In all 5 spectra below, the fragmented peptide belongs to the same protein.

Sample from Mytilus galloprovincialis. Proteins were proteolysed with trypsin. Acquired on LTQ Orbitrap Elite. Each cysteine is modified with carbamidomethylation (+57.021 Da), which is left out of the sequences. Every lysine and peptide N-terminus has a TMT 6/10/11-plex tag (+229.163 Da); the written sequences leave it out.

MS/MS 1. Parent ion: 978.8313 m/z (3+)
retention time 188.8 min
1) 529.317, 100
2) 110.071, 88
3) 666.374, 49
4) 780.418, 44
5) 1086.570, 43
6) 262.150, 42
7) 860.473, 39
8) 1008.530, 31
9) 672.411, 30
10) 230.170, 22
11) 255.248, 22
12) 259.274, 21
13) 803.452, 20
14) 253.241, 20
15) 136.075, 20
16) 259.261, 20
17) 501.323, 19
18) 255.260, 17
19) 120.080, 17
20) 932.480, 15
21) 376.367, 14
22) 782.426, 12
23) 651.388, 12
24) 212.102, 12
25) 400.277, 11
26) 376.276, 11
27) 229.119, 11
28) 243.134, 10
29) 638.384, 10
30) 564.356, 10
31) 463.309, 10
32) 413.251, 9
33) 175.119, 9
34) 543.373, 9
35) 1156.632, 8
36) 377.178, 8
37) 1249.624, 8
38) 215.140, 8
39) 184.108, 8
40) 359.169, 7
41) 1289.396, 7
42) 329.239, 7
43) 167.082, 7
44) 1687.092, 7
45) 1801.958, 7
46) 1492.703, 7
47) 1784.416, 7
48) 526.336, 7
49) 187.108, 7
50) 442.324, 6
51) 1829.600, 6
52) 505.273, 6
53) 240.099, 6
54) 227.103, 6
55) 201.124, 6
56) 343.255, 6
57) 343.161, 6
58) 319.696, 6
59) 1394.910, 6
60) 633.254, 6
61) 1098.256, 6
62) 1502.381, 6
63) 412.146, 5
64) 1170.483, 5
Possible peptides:
1. VLTEMGPEYQDIELASFMSTSK (secure)
Explained peaks: 376.276 = y1; 463.309 = y2; 564.356 = y3; 651.388 = y4; 782.426 = y5; 329.239 = b1; 442.324 = b2; 543.373 = b3; 672.411 = b4; 803.452 = b5; 860.473 = b6; 1086.570 = b8; 1249.624 = b9; 1492.703 = b11; 633.254 = internal-PEYQD; 120.080 = immonium F; 136.075 = immonium Y; 230.170 = whole tag

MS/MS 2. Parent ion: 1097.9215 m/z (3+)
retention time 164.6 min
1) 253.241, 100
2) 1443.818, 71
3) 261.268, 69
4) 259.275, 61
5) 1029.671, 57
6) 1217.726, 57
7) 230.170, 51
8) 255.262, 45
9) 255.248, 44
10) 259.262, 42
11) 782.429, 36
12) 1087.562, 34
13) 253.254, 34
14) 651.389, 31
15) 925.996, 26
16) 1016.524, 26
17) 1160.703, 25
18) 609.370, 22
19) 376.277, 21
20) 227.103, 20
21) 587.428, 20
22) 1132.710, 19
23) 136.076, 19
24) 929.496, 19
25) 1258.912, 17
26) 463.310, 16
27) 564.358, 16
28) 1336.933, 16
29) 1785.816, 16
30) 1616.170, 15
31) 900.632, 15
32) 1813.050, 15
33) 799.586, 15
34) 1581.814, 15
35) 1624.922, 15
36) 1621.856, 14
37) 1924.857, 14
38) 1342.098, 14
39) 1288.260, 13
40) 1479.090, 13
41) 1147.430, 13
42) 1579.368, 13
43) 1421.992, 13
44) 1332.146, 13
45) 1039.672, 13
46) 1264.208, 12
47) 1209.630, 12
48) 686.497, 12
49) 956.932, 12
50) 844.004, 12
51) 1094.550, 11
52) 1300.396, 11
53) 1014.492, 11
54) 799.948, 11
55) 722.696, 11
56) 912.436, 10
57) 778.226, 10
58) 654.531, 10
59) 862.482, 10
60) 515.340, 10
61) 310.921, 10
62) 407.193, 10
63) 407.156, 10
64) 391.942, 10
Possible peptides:
1. KVLTEMGPEYQDIELASFMSTSK (secure)
Explained peaks: 376.277 = y1; 463.310 = y2; 564.358 = y3; 651.389 = y4; 782.429 = y5; 929.496 = y6; 1016.524 = y7; 1087.562 = y8; 587.428 = b1; 686.497 = b2; 799.586 = b3; 900.632 = b4; 1029.671 = b5; 515.340 = b5^2+; 1160.703 = b6; 1217.726 = b7; 609.370 = b7^2+; 1443.818 = b9; 1132.710 = a6; 407.156 = internal-YQD; 136.076 = immonium Y; 230.170 = whole tag

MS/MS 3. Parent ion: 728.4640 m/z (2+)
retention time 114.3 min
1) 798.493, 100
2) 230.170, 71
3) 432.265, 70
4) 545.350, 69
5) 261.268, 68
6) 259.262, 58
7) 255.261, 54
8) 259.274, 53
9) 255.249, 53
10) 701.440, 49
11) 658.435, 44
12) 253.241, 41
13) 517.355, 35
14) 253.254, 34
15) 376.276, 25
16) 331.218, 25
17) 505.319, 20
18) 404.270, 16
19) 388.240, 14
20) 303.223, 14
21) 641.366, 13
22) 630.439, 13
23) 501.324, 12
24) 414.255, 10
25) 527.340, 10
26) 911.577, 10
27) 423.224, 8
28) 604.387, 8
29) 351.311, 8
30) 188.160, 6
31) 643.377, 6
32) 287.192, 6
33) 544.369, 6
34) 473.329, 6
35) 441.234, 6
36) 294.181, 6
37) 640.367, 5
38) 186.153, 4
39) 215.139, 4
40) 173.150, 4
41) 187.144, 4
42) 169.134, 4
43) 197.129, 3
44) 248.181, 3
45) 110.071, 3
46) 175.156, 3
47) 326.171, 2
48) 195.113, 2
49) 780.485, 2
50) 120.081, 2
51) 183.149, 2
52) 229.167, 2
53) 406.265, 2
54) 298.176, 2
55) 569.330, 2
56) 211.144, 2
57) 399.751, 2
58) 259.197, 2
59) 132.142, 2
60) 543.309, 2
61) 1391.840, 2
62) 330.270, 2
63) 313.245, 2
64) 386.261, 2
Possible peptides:
1. TTILPPVEK (secure)
Explained peaks: 376.276 = y1; 505.319 = y2; 604.387 = y3; 701.440 = y4; 798.493 = y5; 399.751 = y5^2+; 911.577 = y6; 331.218 = b1; 432.265 = b2; 545.350 = b3; 658.435 = b4; 780.485 = y5-H2O; 414.255 = b2-H2O; 527.340 = b3-H2O; 303.223 = a1; 404.270 = a2; 517.355 = a3; 630.439 = a4; 169.134 = internal-PV-CO; 183.149 = internal-LP-CO; 187.144 = internal-TI-CO; 195.113 = internal-PP; 197.129 = internal-PV; 211.144 = internal-LP; 215.139 = internal-TI; 294.181 = internal-PPV; 326.171 = internal-PVE; 423.224 = internal-PPVE; 230.170 = whole tag

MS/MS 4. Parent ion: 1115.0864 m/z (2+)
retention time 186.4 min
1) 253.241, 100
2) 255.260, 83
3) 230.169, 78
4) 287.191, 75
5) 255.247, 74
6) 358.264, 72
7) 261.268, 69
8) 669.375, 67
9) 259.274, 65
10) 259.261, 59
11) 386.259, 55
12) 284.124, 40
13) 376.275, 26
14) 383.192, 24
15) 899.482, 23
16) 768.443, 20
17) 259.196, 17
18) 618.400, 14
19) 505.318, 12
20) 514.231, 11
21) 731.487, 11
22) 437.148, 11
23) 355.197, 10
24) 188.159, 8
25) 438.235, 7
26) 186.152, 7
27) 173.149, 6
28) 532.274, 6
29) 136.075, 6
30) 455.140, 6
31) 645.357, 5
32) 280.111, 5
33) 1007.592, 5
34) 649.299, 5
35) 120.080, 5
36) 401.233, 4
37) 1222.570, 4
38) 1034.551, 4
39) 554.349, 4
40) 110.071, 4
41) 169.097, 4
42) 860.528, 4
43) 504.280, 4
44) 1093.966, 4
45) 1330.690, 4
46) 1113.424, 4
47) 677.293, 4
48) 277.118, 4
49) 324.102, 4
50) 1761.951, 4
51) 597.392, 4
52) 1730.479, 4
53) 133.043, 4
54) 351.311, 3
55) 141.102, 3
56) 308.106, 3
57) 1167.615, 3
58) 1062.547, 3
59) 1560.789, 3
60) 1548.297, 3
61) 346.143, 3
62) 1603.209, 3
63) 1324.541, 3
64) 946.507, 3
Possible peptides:
1. GVPADVMYCFELLEK (secure)
Explained peaks: 376.275 = y1; 505.318 = y2; 618.400 = y3; 731.487 = y4; 860.528 = y5; 1007.592 = y6; 1167.615 = y7; 1330.690 = y8; 1560.789 = y10; 287.191 = b1; 386.259 = b2; 554.349 = b4; 669.375 = b5; 768.443 = b6; 899.482 = b7; 1062.547 = b8; 1222.570 = b9; 259.196 = a1; 358.264 = a2; 1034.551 = a8; 284.124 = internal-PAD; 346.143 = internal-DVM; 383.192 = internal-VPAD; 437.148 = internal-CFE; 455.140 = internal-MYC; 514.231 = internal-PADVM; 677.293 = internal-PADVMY; 120.080 = immonium F; 133.043 = immonium C(cam); 136.075 = immonium Y; 230.169 = whole tag

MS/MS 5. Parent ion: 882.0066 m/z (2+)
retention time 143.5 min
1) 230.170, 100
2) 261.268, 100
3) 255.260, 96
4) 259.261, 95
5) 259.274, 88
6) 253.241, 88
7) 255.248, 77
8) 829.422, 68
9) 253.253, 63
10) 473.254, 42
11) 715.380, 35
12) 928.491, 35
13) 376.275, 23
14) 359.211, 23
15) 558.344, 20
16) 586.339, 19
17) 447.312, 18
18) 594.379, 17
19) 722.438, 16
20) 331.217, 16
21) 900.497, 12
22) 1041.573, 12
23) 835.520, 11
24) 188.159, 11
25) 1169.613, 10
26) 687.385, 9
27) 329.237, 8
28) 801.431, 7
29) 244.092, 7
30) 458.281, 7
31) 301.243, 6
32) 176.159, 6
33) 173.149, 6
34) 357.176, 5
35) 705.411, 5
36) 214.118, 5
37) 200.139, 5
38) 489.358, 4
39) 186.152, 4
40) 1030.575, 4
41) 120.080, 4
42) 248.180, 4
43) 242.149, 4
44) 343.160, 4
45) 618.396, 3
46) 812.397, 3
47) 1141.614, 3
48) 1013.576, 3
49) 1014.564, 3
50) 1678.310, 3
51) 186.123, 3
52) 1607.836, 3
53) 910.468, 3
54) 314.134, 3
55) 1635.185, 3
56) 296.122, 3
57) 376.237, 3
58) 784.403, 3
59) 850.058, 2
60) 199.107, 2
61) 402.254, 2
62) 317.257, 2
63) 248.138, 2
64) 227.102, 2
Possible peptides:
1. ENIENVIQFAK (secure)
Explained peaks: 376.275 = y1; 447.312 = y2; 594.379 = y3; 722.438 = y4; 835.520 = y5; 359.211 = b1; 473.254 = b2; 586.339 = b3; 715.380 = b4; 829.422 = b5; 928.491 = b6; 1041.573 = b7; 705.411 = y4-NH3; 812.397 = b5-NH3; 331.217 = a1; 558.344 = a3; 687.385 = a4; 801.431 = a5; 900.497 = a6; 1013.576 = a7; 343.160 = internal-ENV; 357.176 = internal-NIE; 120.080 = immonium F; 230.170 = whole tag

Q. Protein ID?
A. alanine transaminase (MGAL_10B083291, A0A8B6CBI6).

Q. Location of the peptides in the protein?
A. ENIENVIQFAK (267-277), KVLTEMGPEYQDIELASFMSTSK (305-327), VLTEMGPEYQDIELASFMSTSK (306-327), GVPADVMYCFELLEK (445-459), TTILPPVEK (481-489).

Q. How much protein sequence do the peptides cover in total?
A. 58 of its 509 residues (11%).